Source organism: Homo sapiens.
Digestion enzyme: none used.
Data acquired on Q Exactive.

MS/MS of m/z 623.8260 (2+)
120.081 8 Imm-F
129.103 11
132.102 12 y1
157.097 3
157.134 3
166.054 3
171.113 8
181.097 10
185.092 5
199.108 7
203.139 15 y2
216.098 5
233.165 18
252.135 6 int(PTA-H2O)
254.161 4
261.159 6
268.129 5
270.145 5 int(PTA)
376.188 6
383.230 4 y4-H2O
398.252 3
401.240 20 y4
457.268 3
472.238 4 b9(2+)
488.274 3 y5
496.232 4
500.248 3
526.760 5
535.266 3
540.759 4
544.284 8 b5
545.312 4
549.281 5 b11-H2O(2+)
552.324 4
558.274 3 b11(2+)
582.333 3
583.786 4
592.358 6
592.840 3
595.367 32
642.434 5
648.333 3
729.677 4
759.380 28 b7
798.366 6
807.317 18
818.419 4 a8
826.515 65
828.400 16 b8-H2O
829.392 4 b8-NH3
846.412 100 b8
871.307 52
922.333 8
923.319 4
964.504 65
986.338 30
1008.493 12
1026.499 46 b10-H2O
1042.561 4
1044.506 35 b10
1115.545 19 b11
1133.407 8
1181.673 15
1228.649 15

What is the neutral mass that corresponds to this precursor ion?
1245.637 Da, i.e. (m/z − 1.00728) × 2.

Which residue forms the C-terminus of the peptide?
The residue is leucine or isoleucine (L/I).

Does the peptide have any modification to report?
Nope.

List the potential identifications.
KPNGFSQSPTAL, probability 99%

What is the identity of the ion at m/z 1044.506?
That peak, m/z 1044.506, is b10: the first 10 residues (KPNGFSQSPT), charge 1+.